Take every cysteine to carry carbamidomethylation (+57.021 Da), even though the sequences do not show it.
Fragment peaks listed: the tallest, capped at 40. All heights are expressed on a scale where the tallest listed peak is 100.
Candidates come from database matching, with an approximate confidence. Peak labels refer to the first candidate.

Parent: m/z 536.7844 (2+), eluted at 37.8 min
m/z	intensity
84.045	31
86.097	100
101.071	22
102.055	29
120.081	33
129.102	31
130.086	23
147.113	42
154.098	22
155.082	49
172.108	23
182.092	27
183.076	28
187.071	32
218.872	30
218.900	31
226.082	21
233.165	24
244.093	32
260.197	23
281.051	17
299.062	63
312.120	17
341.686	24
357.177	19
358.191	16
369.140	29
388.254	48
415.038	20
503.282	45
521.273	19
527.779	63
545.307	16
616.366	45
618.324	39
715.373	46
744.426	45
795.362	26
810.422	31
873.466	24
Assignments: y(1) +K (147.11); y(2) +L (260.20); y(4) +GA (388.25); y(5) +D (503.28); y(6) +I (616.37); y(8) +GA (744.43); y(9) +E (873.47); y(1)-H2O (129.10); y(1)-NH3 (130.09); b(2)-H2O (182.09); b(2)-NH3 (183.08); b(3)-NH3 (312.12); b(4)-NH3 (369.14); b(9)-H2O (795.36); a(1) (101.07); a(2) (172.11); prec-H2O++ (527.78); internal EG (187.07); internal DGA (244.09); internal GAID (357.18); E-H2O immonium (84.05); L/I immonium (86.10); E immonium (102.06)
Peptide: QAEGAIDGALK
Posterior probability: 99%
Modified residues: none
Elemental formula: C45H77N13O17
Calculated mass: 1071.5560 Da
Explained intensity: 62%
Bond coverage: 7 of 10
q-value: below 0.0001
Observed mass: 1071.554 Da
Order taken from the database: Q1-A2, G4-A5, G8-A9

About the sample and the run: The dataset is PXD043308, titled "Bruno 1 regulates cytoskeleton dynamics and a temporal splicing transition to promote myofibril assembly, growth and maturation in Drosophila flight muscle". Sampled organism(s): Drosophila melanogaster. Sample details: material: flight muscle. The protein sample was treated with trypsin for digestion. For these measurements the instrument was Q Exactive HF and fragmentation was done by HCD.